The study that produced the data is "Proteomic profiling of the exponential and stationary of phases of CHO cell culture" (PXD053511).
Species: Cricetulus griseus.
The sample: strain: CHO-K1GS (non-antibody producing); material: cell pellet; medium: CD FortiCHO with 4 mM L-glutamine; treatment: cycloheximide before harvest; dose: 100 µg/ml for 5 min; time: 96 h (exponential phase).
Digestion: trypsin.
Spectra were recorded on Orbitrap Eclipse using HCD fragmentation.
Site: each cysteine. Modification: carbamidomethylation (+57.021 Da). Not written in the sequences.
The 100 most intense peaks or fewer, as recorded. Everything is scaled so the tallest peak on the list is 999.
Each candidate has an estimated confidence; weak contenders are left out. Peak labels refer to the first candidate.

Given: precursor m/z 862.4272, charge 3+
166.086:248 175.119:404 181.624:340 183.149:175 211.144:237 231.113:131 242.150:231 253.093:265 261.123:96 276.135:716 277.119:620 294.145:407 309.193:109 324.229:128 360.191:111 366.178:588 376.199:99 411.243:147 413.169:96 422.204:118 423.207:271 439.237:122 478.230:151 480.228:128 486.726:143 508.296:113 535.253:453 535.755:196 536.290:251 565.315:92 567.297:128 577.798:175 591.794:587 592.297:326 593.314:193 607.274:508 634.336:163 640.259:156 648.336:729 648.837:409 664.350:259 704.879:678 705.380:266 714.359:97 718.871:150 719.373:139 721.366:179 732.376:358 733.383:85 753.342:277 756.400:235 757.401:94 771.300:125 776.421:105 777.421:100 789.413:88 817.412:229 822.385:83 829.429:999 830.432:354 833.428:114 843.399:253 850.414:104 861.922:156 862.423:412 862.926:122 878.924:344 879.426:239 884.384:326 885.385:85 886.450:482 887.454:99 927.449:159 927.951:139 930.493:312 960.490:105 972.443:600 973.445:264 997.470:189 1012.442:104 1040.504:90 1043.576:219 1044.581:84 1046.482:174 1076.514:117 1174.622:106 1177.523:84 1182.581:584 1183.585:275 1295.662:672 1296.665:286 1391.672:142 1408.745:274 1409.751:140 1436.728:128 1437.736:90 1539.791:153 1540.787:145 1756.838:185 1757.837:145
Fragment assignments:
- 166.09: y1 +F
- 294.15: y2 +Q
- 732.38: y6
- 829.43: y7 +P
- 886.45: y8 +G
- 1046.48: y9 +C
- 1177.52: y10 +M
- 253.09: b2 +DH
- 366.18: b3 +L
- 714.36: b7
- 843.40: b8 +E
- 422.20: b8^2
- 972.44: b9 +E
- 486.73: b9^2
- 535.25: b10^2 +P
- 1182.58: b11 +L
- 591.79: b11^2
- 1295.66: b12 +I
- 648.34: b12^2
- 1408.75: b13 +L
- 704.88: b13^2
- 1539.79: b14 +M
- 850.41: b15^2 +C
- 1756.84: b16 +G
- 878.92: b16^2
- 927.45: b17^2 +P
- 276.14: y2-H2O
- 277.12: y2-NH3
- 862.42: p^3
- 183.15: LP-CO internal
- 211.14: LP internal
- 242.15: IQ internal
- 324.23: PLI internal
- 413.17: PGEE internal
- 423.21: PPPM internal
- 439.24: PPMI internal
- 478.23: PPPGE internal
- 536.29: PPPMI internal
- 567.30: PPMIQ internal
- 607.27: PPPGEE internal
- 664.35: PPPMIQ internal
- 535.76: b10^2+i
- 592.30: b11^2+i
- 648.84: b12^2+i
- 705.38: b13^2+i
- 733.38: y6+i
- 830.43: y7+i
- 879.43: b16^2+i
- 887.45: y8+i
- 927.95: b17^2+i
- 973.45: b9+i
- 1183.59: b11+i
- 1296.67: b12+i
- 1409.75: b13+i
- 1540.79: b14+i
- 1757.84: b16+i
Plausible peptides:
* DHLPPPGEEPLILMCGPPPMIQF, confident, 99%
Modified residues: only the fixed ones
Chemical formula: C118H181N27O32S3
Monoisotopic mass: 2584.2528 Da
Precursor error: +2.7 ppm
Cleavages seen: 15 of 22
Residues whose order the peaks leave open: D1-H2, P4-G7, P18-I21